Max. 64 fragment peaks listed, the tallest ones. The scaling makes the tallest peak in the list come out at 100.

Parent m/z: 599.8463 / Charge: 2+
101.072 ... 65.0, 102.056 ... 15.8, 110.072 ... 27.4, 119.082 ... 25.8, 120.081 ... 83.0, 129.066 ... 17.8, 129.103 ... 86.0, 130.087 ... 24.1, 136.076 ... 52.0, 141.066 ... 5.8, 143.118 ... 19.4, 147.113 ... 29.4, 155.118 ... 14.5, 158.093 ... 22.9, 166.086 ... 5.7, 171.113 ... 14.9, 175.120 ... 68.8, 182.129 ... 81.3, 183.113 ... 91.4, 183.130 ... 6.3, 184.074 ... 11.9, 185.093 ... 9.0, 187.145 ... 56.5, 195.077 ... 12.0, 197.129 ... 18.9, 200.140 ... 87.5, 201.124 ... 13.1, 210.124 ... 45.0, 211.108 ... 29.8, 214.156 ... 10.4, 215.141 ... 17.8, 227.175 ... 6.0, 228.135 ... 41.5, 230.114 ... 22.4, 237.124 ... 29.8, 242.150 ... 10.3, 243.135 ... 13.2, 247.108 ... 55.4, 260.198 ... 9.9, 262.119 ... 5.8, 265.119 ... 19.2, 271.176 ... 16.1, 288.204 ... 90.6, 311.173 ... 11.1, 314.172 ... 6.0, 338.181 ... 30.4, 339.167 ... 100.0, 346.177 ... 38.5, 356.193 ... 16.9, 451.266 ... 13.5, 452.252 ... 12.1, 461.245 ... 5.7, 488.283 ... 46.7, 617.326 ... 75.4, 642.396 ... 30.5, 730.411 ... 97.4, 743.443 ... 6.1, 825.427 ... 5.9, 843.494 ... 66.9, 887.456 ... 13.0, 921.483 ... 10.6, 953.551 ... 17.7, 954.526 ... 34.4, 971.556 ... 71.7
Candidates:
  QVQLLEAEIR - 0.99
Formula: C52H91N15O17 | Theoretical neutral mass: 1197.6717 Da | Precursor error: +5.3 ppm | Bond coverage: 7 of 9 | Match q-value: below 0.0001 | Protein: Serine/threonine-protein phosphatase PP1 (pph-3, Q9UW86) | Location: 27-36 | Order not fixed by the main ion series: Q1-V2, A7-E8
Assigned peaks:
- 339.167: b3-NH3
- 730.411: y6
- 288.204: y2
- 200.140: a2
- 617.326: y5
- 971.556: y8
- 175.120: y1
- 843.494: y7
- 101.072: a1
- 488.283: y4
- 210.124: b2-H2O
- 228.135: b2
- 954.526: y8-NH3
- 338.181: b3-H2O
- 211.108: b2-NH3
- 158.093: y1-NH3
- 215.141: int LE-CO
- 953.551: y8-H2O
- 356.193: b3
- 271.176: y2-NH3
- 102.056: imm. E
- 451.266: b4-H2O
- 243.135: int LE
- 452.252: b4-NH3
- 214.156: int QL-CO
- 242.150: int QL
- 314.172: int LEA
- 227.175: int LL

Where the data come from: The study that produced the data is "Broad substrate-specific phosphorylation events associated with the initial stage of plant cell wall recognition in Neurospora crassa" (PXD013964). Sample species: Neurospora crassa. Conditions of this sample: strain: FGSC 2489; genotype: wild type; medium: Vogel's salts, pre-grown on 2% sucrose; treatment: cellobiose; dose: 0.5%; time: 2 minute. Protease: trypsin. Which instrument? Q Exactive.